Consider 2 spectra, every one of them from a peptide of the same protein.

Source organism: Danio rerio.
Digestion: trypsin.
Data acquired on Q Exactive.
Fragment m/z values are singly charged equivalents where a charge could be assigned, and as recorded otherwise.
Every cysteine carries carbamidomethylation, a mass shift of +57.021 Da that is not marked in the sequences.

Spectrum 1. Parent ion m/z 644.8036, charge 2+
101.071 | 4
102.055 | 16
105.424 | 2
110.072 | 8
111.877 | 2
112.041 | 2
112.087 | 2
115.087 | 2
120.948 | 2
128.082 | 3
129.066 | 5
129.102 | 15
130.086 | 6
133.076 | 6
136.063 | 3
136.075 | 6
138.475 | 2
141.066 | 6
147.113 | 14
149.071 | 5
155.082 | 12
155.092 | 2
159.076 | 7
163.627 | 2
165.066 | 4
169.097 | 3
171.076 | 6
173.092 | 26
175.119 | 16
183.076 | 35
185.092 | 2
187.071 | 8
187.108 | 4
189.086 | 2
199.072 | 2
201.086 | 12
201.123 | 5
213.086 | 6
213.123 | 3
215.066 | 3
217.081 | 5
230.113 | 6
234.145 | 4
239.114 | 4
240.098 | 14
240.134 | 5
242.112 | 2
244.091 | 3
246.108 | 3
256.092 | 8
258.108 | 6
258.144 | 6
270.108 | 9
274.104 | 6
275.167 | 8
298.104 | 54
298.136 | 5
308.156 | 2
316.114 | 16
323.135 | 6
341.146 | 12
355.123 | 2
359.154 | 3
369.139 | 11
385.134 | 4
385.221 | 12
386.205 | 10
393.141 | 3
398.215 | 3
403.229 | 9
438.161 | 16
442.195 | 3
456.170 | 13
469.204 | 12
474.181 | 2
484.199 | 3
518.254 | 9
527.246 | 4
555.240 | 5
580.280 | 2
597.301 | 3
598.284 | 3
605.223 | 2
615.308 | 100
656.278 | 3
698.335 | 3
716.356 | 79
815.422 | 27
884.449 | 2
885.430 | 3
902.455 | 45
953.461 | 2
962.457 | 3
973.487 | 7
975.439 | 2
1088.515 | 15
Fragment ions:
y1 +K 147.113
y2 +Q 275.167
y3 +Q 403.229
y4 +D 518.254
y5 +P 615.308
y6 +T 716.356
y7 +V 815.422
y8 +S 902.455
y9 +A 973.487
y10 +D 1088.515
y11++ +A 580.280
b2 +EA 201.086
b3 +D 316.114
b5 +AS 474.181
y1-H2O 129.102
y1-NH3 130.086
y2-NH3 258.144
y3-H2O 385.221
y3-NH3 386.205
y5-H2O 597.301
y5-NH3 598.284
y8-H2O 884.449
y8-NH3 885.430
b2-H2O 183.076
b3-H2O 298.104
b4-H2O 369.139
b5-H2O 456.170
b6-H2O 555.240
a1 102.055
a2 173.092
internal AS-H2O 141.066
internal AS 159.076
internal SV-H2O 169.097
internal PD-CO 185.092
internal AD 187.071
internal SV 187.108
internal VT 201.123
internal PD 213.086
internal DQ 244.091
internal DAS-H2O 256.092
internal ADA 258.108
internal DAS 274.104
internal PDQ 341.146
internal PDQQ 469.204
immonium Q 101.071
Possible sequences:
1) EADASVTPDQQK [99%]

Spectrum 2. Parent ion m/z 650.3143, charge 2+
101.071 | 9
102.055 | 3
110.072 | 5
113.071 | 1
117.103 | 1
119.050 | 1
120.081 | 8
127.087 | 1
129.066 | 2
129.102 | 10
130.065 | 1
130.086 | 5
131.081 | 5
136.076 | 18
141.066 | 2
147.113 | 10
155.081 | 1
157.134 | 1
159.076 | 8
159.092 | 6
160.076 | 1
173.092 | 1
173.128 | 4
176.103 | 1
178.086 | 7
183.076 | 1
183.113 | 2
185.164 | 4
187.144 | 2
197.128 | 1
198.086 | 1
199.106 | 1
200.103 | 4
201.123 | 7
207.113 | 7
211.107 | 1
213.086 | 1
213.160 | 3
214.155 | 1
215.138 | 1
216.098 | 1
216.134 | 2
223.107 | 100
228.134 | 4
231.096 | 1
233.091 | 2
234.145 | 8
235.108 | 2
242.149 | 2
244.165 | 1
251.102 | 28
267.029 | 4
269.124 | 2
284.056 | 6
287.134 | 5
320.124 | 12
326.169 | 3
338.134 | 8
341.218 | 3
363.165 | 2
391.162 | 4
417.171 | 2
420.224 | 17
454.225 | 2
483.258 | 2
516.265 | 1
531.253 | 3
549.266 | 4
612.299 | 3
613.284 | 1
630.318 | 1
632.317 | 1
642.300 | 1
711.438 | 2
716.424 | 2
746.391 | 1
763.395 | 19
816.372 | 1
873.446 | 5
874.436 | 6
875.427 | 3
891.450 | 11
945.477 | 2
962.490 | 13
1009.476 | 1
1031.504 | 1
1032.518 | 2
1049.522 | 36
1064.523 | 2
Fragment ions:
y1 +K 147.113
y2 +S 234.145
y3 +W 420.224
y4 +E 549.266
y6 +LT 763.395
y7 +Q 891.450
y8 +A 962.490
y9 +S 1049.522
b2 +SY 251.102
b3 +S 338.134
y1-H2O 129.102
y1-NH3 130.086
y2-H2O 216.134
y4-H2O 531.253
y7-H2O 873.446
y7-NH3 874.436
y9-H2O++ 516.265
b2-H2O 233.091
b3-H2O 320.124
b4-H2O 391.162
a2 223.107
internal SA-CO 131.081
internal SA-H2O 141.066
internal SA 159.076
internal LT-CO 187.144
internal LT-H2O 197.128
internal AQ 200.103
internal TE-H2O 213.086
internal QL-CO 214.155
internal LT 215.138
internal TE 231.096
internal QL 242.149
internal SAQ-H2O 269.124
internal SAQ 287.134
immonium Q 101.071
immonium E 102.055
immonium Y 136.076
immonium W 159.092
Possible sequences:
1) SYSAQLTEWSK [99%]

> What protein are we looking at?
Protein kinase C and casein kinase substrate in neurons protein 1a isoform X1 (pacsin1a, A0A8M2B8T7).

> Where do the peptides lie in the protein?
SYSAQLTEWSK (54-64), EADASVTPDQQK (173-184).

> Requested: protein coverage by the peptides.
5%, that is 23 of 438 residues.